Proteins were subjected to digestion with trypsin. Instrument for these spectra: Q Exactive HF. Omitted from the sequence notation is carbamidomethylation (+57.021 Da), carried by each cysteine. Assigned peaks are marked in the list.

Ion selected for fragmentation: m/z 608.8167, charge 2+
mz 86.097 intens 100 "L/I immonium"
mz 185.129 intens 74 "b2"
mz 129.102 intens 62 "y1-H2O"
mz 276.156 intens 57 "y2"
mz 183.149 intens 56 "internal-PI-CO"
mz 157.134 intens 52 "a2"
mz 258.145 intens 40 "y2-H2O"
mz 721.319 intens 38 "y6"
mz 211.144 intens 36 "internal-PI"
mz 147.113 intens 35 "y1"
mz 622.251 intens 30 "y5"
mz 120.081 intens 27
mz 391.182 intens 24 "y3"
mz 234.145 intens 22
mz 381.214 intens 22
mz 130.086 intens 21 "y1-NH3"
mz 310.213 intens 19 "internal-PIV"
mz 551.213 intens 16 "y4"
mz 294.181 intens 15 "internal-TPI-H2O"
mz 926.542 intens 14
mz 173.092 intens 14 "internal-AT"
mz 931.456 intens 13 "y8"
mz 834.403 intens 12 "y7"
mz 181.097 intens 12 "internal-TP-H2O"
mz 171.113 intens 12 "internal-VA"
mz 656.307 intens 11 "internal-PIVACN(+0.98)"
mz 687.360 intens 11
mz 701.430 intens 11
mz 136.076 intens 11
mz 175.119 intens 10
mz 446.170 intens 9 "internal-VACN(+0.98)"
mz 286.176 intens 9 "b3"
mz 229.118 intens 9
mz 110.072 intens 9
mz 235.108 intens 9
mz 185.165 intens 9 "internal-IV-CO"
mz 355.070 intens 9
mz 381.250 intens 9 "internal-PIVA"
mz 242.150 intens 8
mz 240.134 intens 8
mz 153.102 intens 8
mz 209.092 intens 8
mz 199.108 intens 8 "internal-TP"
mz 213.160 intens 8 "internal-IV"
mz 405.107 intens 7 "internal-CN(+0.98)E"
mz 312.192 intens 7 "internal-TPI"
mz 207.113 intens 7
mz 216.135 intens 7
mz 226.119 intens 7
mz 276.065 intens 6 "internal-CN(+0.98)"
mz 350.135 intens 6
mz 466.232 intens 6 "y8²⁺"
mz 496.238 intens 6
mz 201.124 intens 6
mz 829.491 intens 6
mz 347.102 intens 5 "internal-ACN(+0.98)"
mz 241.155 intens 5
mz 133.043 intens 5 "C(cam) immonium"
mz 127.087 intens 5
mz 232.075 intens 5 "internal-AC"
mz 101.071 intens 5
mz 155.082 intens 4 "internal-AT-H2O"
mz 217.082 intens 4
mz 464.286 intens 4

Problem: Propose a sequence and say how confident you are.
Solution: IATPIVACN(+0.98)EK, probability 99%

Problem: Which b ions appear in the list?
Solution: b2 and b3.

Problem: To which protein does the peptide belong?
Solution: Type II NADH:quinone oxidoreductase (SAV0941, Q99VE0), residues 231 to 241.